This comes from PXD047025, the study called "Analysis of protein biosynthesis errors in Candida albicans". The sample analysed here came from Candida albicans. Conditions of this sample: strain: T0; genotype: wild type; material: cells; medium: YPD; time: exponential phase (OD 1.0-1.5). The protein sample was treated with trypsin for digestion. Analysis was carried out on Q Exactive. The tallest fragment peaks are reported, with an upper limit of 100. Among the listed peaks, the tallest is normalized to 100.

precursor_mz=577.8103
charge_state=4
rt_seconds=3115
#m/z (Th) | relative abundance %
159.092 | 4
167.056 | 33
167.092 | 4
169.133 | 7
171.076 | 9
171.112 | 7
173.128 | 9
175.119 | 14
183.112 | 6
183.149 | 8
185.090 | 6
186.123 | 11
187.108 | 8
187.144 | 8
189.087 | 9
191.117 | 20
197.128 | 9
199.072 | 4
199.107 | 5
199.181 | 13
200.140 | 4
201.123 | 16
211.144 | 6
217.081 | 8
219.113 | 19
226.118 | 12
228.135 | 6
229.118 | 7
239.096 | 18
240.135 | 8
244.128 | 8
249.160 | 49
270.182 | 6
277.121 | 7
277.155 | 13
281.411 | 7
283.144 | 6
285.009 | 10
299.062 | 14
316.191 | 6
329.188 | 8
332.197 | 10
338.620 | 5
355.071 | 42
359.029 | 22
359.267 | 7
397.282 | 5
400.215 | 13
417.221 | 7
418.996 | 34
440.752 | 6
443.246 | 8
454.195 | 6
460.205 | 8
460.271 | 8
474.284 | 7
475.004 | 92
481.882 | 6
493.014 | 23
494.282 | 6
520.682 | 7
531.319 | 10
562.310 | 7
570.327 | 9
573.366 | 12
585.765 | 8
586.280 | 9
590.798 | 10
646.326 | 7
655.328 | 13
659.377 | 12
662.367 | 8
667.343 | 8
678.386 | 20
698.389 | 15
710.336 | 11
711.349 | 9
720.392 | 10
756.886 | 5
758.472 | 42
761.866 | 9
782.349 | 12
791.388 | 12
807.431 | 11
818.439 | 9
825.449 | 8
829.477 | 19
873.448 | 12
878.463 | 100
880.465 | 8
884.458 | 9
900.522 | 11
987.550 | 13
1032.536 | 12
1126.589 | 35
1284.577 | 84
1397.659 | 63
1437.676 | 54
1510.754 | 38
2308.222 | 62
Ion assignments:
2308.22 parent
1437.68 b12
758.47 y7
655.33 b6-H2O
573.37 y5
710.34 b12-H2O²⁺
720.39 y12²⁺
818.44 y14²⁺
189.09 a2
217.08 b2
460.21 b4
474.28 y4
359.27 y3
199.07 b2-H2O
Call: TDKDGRPVYFEELGKVDLVK (0.90)
PTMs: none; Monoisotopic mass: 2307.2111 Da; Explained intensity: 16%; Cleavages seen: 9 of 19; Taxon: Candida albicans